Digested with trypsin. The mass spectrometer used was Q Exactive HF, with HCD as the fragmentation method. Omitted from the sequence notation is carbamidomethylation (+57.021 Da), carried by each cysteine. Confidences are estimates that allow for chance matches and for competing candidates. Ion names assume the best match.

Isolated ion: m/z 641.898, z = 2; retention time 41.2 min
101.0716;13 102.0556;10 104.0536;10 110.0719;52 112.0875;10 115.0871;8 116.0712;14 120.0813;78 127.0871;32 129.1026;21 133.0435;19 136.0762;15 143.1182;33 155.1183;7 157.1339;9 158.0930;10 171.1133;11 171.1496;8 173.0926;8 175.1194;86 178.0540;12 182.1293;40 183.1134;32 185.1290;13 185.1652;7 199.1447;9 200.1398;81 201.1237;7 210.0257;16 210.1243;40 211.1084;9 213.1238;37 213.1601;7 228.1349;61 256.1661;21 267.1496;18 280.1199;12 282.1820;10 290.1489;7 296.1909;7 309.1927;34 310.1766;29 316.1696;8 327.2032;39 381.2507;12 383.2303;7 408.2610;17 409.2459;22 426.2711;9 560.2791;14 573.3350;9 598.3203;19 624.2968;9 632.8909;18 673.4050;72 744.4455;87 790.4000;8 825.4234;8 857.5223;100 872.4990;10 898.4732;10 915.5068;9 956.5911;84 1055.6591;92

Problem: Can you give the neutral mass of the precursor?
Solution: From (m/z − 1.00728) × 2 we get 1281.781 Da.

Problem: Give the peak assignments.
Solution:
- y1 +R, 175.1194
- y6, 673.4050
- y7 +A, 744.4455
- y8 +L, 857.5223
- y9 +V, 956.5911
- y10 +V, 1055.6591
- b2 +QV, 228.1349
- b3 +V, 327.2032
- b4 +V, 426.2711
- y1-NH3, 158.0930
- b2-H2O, 210.1243
- b2-NH3, 211.1084
- b3-H2O, 309.1927
- b3-NH3, 310.1766
- b4-H2O, 408.2610
- b4-NH3, 409.2459
- a1, 101.0716
- a2, 200.1398
- precursor-H2O²⁺, 632.8909
- int. LA-CO, 157.1339
- int. VV-CO, 171.1496
- int. SL-H2O, 183.1134
- int. LA, 185.1290
- int. VL-CO, 185.1652
- int. VV, 199.1447
- int. SL, 201.1237
- int. VL, 213.1601
- R-NH3 immonium, 112.0875

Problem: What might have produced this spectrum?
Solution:
  QVVVLAGQSLLR | 0.99

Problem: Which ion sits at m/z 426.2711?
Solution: Peak m/z 426.2711 -> b4: the first 4 residues (QVVV), charge 1+.

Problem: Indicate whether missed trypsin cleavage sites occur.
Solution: It has none.

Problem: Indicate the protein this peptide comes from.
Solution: NADH-quinone oxidoreductase (NITINOP_1374, A0A0S4KSQ8), residues 519 to 530.